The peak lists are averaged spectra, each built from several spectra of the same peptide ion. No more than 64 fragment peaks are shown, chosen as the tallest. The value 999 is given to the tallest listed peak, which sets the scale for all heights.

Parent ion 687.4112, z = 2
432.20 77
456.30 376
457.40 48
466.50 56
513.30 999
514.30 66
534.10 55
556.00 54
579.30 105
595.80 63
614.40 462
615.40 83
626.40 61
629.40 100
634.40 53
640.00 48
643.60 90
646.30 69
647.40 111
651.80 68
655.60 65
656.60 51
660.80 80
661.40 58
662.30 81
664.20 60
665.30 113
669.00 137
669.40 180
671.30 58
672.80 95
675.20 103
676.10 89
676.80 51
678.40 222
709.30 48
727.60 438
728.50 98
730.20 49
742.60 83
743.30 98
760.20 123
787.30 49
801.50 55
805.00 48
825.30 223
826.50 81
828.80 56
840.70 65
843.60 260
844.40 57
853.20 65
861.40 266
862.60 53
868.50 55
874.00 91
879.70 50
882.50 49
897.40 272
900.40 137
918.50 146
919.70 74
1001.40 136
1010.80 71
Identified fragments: 456.30 [y4+]; 457.40 [y4+ iso1]; 513.30 [y5+]; 514.30 [y5+ iso1]; 614.40 [y6+]; 615.40 [y6+ iso1]; 629.40 [b6-H2O+]; 647.40 [b6+]; 678.40 [parent-H2O++]; 727.60 [y7+]; 728.50 [y7+ iso1]; 843.60 [b8-H2O+]; 844.40 [b8-H2O+ iso1]; 861.40 [b8+]; 862.60 [b8+ iso1]; 897.40 [y9+]; 900.40 [b9-H2O+]; 918.50 [b9+]
Peptide: YSILGILTGPLAR (confidence 0.99)
Monoisotopic mass: 1372.8078 Da
Share of listed intensity explained: 54%
Bonds covered: 5 of 12
Protein: Putative aminodeoxychorismate synthase (SPBP8B7.29, O94277)
Organism: Schizosaccharomyces pombe
Order not fixed by the main ion series: Y1-L4, G5-I6, P10-R13

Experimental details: The sample material stems from Schizosaccharomyces pombe. Frag. method: CID. Fragments were measured at unit resolution, so match them within 0.5 m/z.